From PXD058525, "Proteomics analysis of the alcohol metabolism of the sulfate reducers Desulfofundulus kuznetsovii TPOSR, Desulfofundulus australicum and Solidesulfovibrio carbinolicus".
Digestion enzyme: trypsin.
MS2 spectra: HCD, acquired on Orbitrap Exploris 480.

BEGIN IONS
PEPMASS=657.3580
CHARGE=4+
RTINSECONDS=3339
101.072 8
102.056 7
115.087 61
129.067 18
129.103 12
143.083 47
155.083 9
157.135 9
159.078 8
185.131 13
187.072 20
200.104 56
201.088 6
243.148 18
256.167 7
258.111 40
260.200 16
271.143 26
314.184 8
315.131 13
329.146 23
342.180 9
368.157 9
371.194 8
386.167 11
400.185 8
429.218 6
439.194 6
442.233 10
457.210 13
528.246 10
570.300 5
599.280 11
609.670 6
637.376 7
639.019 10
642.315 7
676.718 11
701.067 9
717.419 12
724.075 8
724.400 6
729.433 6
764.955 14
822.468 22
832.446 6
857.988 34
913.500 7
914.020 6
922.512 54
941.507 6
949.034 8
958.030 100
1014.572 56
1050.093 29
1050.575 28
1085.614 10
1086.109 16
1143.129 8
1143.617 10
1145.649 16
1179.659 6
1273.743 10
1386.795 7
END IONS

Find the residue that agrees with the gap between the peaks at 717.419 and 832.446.
The gap comes to 115.027. The residue that fits is aspartate (D), residue mass 115.027.

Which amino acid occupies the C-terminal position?
K, that is, lysine.

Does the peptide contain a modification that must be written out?
Modifications to report: none.

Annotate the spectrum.
internal AG-CO: 101.072
imm(E): 102.056
a2: 115.087
internal AG: 129.067
y1-H2O: 129.103
b2: 143.083
internal AL-CO: 157.135
internal AD-CO: 159.078
internal AL: 185.131
internal AD: 187.072
b3: 200.104
internal AE: 201.088
a4: 243.148
internal AAL: 256.167
internal AAD: 258.111
y2: 260.200
b4: 271.143
a5: 314.184
internal GAAD: 315.131
internal AADA: 329.146
b5: 342.180
internal DAAL: 371.194
b6-H2O: 439.194
b6: 457.210
b7: 528.246
b8: 599.280
y11^2: 637.376
y18^3: 639.019
y19^3: 676.718
y6: 717.419
y21^3: 724.075
y13^2: 729.433
y14^2: 764.955
y15^2: 822.468
y7: 832.446
y16^2: 857.988
y17-H2O^2: 913.500
y17^2: 922.512
y18-H2O^2: 949.034
y18^2: 958.030
y19^2: 1014.572
y20^2: 1050.093
y21^2: 1085.614
y21^2 isotope: 1086.109
y22^2: 1143.129
y10: 1145.649
y11: 1273.743

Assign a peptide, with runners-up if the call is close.
AAGAADAALAEADAALKSLLDKAEELK [0.99]

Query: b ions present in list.
b2, b3, b4, b5, b6, b7 and b8.